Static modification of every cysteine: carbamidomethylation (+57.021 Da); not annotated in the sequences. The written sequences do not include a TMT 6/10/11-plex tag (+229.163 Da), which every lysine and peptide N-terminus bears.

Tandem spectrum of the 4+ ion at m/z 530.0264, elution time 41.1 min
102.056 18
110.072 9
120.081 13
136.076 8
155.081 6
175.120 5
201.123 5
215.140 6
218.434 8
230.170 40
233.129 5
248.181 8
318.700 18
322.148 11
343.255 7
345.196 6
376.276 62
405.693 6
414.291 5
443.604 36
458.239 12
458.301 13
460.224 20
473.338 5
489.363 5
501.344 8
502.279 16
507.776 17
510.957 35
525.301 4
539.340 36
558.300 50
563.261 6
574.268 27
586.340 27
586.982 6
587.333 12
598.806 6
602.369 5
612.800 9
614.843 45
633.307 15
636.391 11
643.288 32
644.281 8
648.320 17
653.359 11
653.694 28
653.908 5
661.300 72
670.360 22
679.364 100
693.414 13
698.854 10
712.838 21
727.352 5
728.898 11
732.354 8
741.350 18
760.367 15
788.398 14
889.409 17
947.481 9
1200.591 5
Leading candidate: DDNSVELTVAEGPYK, carrying a sodium ion in place of a proton (+21.982 Da) at an undetermined site - probable
Protein: Glucosidase II alpha subunit (Ganab, D3ZAN3); Species: Rattus norvegicus; Precursor neutral mass: 2116.076 Da
Annotated peaks: 679.364 = y10++; 661.300 = b4; 376.276 = y1; 558.300 = y8++; 614.843 = y9++; 230.170 = tag ion; 539.340 = y2; 643.288 = b4-H2O; 574.268 = b3; 670.360 = y10-H2O++; 460.224 = b2; 318.700 = y3++; 102.056 = Imm-E; 889.409 = b6; 507.776 = y7++; 633.307 = a4; 760.367 = b5; 693.414 = y4; 458.239 = y6++; 636.391 = y3; 728.898 = y11++; 136.076 = Imm-Y; 155.081 = int(GP); 215.140 = int(LT); 345.196 = b1; 201.123 = int(TV)

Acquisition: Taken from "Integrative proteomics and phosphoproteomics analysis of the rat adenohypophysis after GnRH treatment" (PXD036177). The biological material was derived from Rattus norvegicus. Experimental condition: material: adenohypophysis; multiplexed conditions: negative control and GnRH (gonadorelin) treated. The proteins had been digested by trypsin. Instrument = Q Exactive HF; fragmentation = HCD.